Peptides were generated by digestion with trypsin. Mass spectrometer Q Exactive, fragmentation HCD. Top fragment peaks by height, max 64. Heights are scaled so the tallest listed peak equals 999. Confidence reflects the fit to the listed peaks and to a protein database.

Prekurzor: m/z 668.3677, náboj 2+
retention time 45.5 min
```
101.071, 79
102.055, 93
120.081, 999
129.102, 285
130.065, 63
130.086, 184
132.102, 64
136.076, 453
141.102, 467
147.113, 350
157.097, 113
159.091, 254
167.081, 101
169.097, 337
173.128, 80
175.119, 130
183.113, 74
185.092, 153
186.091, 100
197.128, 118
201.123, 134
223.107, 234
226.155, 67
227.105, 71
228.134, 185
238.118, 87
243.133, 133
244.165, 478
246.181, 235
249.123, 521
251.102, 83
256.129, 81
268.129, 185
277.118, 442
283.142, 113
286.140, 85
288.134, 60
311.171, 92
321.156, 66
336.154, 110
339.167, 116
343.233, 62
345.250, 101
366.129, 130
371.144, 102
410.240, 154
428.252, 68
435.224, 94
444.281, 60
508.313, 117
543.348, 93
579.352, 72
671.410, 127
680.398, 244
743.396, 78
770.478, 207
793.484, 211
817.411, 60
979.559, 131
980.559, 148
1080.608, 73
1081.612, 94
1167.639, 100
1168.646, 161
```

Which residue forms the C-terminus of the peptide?
K = lysine.

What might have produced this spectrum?
APSTWLTAYVVK (0.99)

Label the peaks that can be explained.
y1 = 147.113; y2 = 246.181; y3 = 345.250; y4 = 508.313; y5 = 579.352; y6 = 680.398; y7 = 793.484; y8 = 979.559; y9 = 1080.608; y10 = 1167.639; b2 = 169.097; b3 = 256.129; y1-H2O = 129.102; y1-NH3 = 130.086; b3-H2O = 238.118; b4-H2O = 339.167; a2 = 141.102; a3 = 228.134; internal PST-H2O = 268.129; internal PST = 286.140; internal TAY = 336.154; internal TAYV = 435.224; immonium Y = 136.076; immonium W = 159.091; y8 iso1 = 980.559; y9 iso1 = 1081.612